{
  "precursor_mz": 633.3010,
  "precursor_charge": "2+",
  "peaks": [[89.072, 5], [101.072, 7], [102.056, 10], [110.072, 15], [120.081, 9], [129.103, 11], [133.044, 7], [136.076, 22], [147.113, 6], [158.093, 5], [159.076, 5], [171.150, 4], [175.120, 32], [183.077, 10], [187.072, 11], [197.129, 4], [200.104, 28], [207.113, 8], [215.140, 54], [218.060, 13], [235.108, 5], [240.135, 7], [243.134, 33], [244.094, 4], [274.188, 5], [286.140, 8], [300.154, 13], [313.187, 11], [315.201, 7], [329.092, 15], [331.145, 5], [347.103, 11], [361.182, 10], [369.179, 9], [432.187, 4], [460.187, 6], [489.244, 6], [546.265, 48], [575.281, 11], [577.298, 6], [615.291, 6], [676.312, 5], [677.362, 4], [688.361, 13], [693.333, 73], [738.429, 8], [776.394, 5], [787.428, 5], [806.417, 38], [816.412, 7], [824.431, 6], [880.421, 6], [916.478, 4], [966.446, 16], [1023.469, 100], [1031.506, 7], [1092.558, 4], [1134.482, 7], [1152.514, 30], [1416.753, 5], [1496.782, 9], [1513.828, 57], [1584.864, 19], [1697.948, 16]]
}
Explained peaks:
175.120,y(1)
361.182,y(3)
489.244,y(4)
546.265,y(5)
693.333,y(6)
806.417,y(7)
966.446,y(8)
1023.469,y(9)
1152.514,y(10)
243.134,b(2)
300.154,b(3)
460.187,b(4)
158.093,y(1)-NH3
676.312,y(6)-NH3
215.140,a(2)
159.076,EG-CO internal
187.072,EG internal
218.060,GC[Carbamidomethyl] internal
329.092,EGC[Carbamidomethyl]-H2O internal
331.145,GC[Carbamidomethyl]L internal
347.103,EGC[Carbamidomethyl] internal
101.072,immonium Q
102.056,immonium E
120.081,immonium F
133.044,immonium C(cam)
Sequence: IEGC[Carbamidomethyl]LFGQGER
Confidence: 0.99
PTMs: carbamidomethylation on C4
Elemental formula: C53H84N16O18S
Theoretical neutral mass: 1264.5870 Da
Intensity explained: 60%
Protein match: 2-isopropylmalate synthase (leuA3, A0ABY3Z7C7)
Species: Streptomyces rimosus
Observed mass: 1264.587 Da

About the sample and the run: The sample comes from Streptomyces rimosus subsp. rimosus. The sample: material: cells. The digestion used trypsin. Instrument for these spectra: Q Exactive HF. Fragment m/z values are singly charged equivalents where a charge could be assigned, and as recorded otherwise.